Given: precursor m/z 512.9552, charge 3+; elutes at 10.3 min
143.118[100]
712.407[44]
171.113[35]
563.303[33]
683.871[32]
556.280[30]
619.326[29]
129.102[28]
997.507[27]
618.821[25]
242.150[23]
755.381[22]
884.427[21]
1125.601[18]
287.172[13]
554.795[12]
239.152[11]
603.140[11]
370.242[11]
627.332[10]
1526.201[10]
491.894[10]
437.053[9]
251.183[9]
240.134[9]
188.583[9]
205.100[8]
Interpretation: AVIQKIEAQTGNHK, almost certain
Chemical formula: C66H113N21O21; Mass error: +1.2 ppm; Intensity explained: 67%; Measured neutral mass: 1535.844 Da; Residues the ladder does not order: A1-V2, A8-Q9, T10-K14
Peak labels:
* 143.118 = a2
* 171.113 = b2
* 563.303 = y10^2
* 683.871 = y12^2
* 556.280 = y5
* 129.102 = y1-18
* 997.507 = y9
* 242.150 = int. IQ
* 755.381 = y7
* 884.427 = y8
* 1125.601 = y10
* 554.795 = y10-17^2
* 370.242 = int. IQK
* 627.332 = y11^2

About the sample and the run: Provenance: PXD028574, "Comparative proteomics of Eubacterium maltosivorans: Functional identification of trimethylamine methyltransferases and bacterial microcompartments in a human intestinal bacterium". This one is from Eubacterium maltosivorans. Digestion protease: trypsin. MS2 spectra: HCD, acquired on Orbitrap Exploris 480.